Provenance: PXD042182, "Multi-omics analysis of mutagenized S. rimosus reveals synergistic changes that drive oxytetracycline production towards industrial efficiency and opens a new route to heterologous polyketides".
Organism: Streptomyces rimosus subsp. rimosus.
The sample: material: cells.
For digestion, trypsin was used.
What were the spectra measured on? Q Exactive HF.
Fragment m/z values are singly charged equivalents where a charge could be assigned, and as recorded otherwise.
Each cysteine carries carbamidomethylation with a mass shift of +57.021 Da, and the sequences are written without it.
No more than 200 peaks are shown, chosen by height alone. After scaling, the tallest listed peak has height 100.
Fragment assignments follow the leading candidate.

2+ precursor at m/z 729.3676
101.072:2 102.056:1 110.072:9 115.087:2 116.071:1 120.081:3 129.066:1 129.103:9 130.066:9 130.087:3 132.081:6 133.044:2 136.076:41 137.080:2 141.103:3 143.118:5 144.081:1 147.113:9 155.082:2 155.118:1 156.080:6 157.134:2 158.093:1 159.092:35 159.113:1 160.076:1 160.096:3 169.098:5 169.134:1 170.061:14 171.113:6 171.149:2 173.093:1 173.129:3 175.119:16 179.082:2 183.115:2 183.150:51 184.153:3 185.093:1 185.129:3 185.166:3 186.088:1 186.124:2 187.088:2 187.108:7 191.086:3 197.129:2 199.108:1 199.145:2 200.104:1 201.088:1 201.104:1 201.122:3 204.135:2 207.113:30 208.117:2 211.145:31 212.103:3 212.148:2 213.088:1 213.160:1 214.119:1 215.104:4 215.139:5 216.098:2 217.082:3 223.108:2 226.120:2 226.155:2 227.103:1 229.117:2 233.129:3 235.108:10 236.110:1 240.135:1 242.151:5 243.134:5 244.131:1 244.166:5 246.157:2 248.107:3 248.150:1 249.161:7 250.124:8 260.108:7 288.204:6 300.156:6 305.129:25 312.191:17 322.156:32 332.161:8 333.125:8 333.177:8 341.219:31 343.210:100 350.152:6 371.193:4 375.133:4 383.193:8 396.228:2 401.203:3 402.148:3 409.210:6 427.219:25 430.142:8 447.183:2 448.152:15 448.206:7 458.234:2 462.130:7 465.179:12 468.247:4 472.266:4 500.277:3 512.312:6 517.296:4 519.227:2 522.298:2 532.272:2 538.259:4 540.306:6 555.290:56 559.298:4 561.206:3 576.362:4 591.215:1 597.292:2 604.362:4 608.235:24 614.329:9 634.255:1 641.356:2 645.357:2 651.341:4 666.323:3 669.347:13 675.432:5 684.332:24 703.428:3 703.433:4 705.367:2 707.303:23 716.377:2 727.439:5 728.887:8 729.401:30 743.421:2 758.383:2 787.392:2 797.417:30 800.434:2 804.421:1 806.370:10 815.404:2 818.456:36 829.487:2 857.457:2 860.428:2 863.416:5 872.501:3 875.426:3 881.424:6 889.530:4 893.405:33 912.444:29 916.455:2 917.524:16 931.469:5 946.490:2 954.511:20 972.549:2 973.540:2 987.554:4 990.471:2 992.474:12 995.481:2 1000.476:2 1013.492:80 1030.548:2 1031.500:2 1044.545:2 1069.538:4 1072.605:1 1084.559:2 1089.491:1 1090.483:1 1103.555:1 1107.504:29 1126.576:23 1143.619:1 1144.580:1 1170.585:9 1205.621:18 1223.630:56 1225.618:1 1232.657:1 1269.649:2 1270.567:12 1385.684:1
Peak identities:
m/z 102.056: imm E
m/z 136.076: imm Y
m/z 137.080: imm Y isotope
m/z 158.093: y1-NH3
m/z 175.119: y1
m/z 207.113: a2
m/z 208.117: a2 isotope
m/z 235.108: b2
m/z 236.110: b2 isotope
m/z 246.157: y2
m/z 312.191: internal PLT
m/z 332.161: b3
m/z 343.210: y3
m/z 427.219: internal PLTD
m/z 458.234: y4
m/z 538.259: y5-NH3
m/z 540.306: internal PLTDL
m/z 555.290: y5
m/z 666.323: y6-H2O
m/z 669.347: internal PLTDLE
m/z 684.332: y6
m/z 797.417: y7
m/z 912.444: y8
m/z 995.481: y9-H2O
m/z 1013.492: y9
m/z 1126.576: y10
m/z 1205.621: y11-H2O
m/z 1223.630: y11
Sequences that fit: {"AYPLTDLEPDPAR": "high"}
Mass error: +0.6 ppm
Backbone bonds with an ion: 11 of 12
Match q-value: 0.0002
Organism: Streptomyces rimosus
Neutral mass: 1456.721 Da
Stretches of unproven order: A1-Y2